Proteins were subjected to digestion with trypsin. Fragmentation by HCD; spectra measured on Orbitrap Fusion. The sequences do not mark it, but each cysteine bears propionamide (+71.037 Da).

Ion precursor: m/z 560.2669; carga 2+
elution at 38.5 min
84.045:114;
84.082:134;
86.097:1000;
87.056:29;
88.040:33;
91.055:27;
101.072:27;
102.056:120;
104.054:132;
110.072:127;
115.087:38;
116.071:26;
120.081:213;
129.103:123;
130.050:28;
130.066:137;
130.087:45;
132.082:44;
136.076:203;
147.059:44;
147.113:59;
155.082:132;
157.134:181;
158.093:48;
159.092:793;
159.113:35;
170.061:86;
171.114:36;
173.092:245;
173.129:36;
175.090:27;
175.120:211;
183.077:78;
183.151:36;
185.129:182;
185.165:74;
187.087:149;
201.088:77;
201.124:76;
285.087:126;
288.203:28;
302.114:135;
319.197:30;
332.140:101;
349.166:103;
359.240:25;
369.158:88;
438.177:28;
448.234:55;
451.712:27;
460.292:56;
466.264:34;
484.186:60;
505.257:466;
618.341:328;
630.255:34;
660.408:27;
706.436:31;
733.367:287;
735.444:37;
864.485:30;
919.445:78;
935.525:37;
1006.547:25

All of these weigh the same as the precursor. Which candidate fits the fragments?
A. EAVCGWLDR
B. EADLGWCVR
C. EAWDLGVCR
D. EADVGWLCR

C, which is EAWDLGVCR.

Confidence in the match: 0.99
Fragment assignments:
84.045	Imm-E-H2O
86.097	Imm-L/I
88.040	Imm-D
102.056	a1
158.093	y1-NH3
159.092	Imm-W
171.114	LG internal
173.092	a2
175.120	y1
183.077	b2-H2O
201.088	b2
302.114	WD internal
332.140	y2-NH3
349.166	y2
369.158	b3-H2O
448.234	y3
451.712	y7-NH3(2+)
484.186	b4-H2O
505.257	y4
618.341	y5
733.367	y6
919.445	y7